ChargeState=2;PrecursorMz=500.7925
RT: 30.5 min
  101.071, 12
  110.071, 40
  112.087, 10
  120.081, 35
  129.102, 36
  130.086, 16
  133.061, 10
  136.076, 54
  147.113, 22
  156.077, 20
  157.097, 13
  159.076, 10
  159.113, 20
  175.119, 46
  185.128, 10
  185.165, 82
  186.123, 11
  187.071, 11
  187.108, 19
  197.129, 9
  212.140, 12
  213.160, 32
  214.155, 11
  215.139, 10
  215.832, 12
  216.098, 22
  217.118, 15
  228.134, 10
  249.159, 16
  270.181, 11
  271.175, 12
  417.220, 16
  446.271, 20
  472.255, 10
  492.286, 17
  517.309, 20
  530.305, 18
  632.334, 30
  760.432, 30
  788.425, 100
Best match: VIGVDAGTIR (99%)
PTMs: none; Precursor error: -0.8 ppm; Explained intensity: 50%; Protein match: Conserved protein (Rv3179, O53329); Protein positions: 248-257
Peak identities:
112.09  imm(R-NH3)
129.10  internal GV-CO
157.10  internal GV
159.08  internal GT
175.12  y1
185.17  a2
187.07  internal DA
197.13  internal TI-H2O
213.16  b2
215.14  internal TI
270.18  b3
271.18  y2-NH3
446.27  y4
517.31  y5
632.33  y6
788.43  y8

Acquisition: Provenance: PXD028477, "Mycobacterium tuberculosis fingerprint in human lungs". The study covers Homo sapiens and Mycobacterium tuberculosis H37Rv. Sample conditions: material: exhaled breath condensate; extract: total protein, trypsin digest. Enzymatic digestion was performed using trypsin. Spectra were acquired on Q Exactive HF-X.